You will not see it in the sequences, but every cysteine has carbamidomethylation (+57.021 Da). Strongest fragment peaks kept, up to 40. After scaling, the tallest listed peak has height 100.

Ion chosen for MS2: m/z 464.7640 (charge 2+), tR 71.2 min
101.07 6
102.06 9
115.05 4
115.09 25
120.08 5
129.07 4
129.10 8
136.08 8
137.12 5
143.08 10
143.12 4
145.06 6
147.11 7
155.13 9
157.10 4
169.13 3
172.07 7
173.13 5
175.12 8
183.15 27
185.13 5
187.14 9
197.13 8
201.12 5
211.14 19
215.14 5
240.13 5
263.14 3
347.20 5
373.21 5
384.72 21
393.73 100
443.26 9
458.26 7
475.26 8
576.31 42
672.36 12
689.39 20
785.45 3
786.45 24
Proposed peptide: [Carbamyl]-VPLTQATR
Certainty: confident, 99%
Also possible: n/a
Precursor mass error: -0.4 ppm | Protein match: Protein transport protein Sec23A (SEC23A, Q15436) | Location: 209-216 | Protein's organism: Homo sapiens | Observed mass: 927.513 Da
Interpreted peaks: 393.73 y7++, 576.31 y5, 183.15 internal PL-CO, 115.09 a1, 786.45 y7, 384.72 y7-H2O++, 689.39 y6, 211.14 internal PL, 143.08 b1, 187.14 internal LT-CO, 475.26 y4, 175.12 y1, 197.13 internal LT-H2O, 101.07 Q immonium, 240.13 b2, 347.20 y3, 215.14 internal LT

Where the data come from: The sample was sourced from Homo sapiens. Sample details: material: cells; strain: 143B.TK- and its rho0 derivative (mixed); method: SILAC labelling, Q Exactive; silac mix: rho0 cells versus parental 143B.TK- cells. Peptides were produced with trypsin as the protease. Note that fragmentation was by HCD.